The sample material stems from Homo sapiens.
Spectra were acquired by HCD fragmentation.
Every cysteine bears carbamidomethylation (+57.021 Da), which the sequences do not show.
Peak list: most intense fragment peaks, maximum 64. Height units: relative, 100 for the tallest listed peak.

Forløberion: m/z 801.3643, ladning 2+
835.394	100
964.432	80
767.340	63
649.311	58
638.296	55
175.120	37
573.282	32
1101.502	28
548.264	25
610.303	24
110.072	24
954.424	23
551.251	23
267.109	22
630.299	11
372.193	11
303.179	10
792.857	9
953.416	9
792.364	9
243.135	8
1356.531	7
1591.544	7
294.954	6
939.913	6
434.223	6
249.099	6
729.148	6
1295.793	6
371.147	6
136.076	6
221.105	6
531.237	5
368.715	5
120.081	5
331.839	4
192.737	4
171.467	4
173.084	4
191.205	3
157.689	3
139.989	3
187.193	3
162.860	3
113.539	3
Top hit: (pyro)-QFLEHEWTNMQR (0.99)
PTMs: cyclisation to pyroglutamate on the N-terminus
Chemical formula: C71H100N20O21S
Share of listed intensity explained: 79%
Organism: Homo sapiens
Order taken from the database: Q1-L3
Identified fragments: 175.12 -> y1 +R | 303.18 -> y2 +Q | 434.22 -> y3 +M | 548.26 -> y4 +N | 649.31 -> y5 +T | 835.39 -> y6 +W | 964.43 -> y7 +E | 1101.50 -> y8 +H | 551.25 -> y8++ | 372.19 -> b3 +(pyro)-QFL | 638.30 -> b5 +EH | 767.34 -> b6 +E | 953.42 -> b7 +W | 531.24 -> y4-NH3 | 610.30 -> a5 | 792.36 -> prec-H2O++ | 792.86 -> prec-NH3++ | 243.14 -> internal-LE | 249.10 -> internal-EH-H2O | 267.11 -> internal-EH | 110.07 -> immonium H | 120.08 -> immonium F